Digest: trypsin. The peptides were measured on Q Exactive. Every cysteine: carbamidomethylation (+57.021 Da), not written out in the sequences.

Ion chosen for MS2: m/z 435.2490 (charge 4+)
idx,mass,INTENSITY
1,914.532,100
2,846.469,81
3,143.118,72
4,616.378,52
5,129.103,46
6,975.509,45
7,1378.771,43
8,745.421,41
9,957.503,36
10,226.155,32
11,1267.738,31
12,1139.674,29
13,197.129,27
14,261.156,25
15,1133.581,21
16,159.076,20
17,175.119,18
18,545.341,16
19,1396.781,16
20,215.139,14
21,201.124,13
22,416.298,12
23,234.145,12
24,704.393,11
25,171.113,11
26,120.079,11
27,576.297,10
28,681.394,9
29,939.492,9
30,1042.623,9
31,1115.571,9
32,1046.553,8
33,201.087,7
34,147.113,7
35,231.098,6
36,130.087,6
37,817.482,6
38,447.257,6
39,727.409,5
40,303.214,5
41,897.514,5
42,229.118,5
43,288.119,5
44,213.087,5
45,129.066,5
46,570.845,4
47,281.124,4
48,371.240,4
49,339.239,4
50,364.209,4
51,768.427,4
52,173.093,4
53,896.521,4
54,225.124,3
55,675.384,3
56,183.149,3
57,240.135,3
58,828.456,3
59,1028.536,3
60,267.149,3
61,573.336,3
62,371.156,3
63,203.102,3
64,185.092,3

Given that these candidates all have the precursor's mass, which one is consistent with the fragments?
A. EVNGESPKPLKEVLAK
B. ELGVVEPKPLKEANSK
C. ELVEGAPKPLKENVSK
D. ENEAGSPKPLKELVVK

C, peptide ELVEGAPKPLKENVSK.

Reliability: confident
Assignments:
- y1-H2O, 129.103
- y1-NH3, 130.087
- y1, 147.113
- a2, 215.139
- b2-H2O, 225.124
- y2, 234.145
- int KPL, 339.239
- y4, 447.257
- b11-NH3^2+, 573.336
- y5, 576.297
- int PLKENV, 681.394
- y6, 704.393
- y7, 817.482
- y8-H2O, 896.521
- y8, 914.532
- y9, 1042.623
- y10, 1139.674
- y12, 1267.738
- y13-H2O, 1378.771
- y13, 1396.781
Probably mixed in: GISAETEAELKR (3+), giving b2 171.113, y1 175.119, y2 303.214, y3 416.298, y4 545.341, y5 616.378, y6 745.421, y7 846.469, y8 975.509, y9 1046.553, y10 1133.581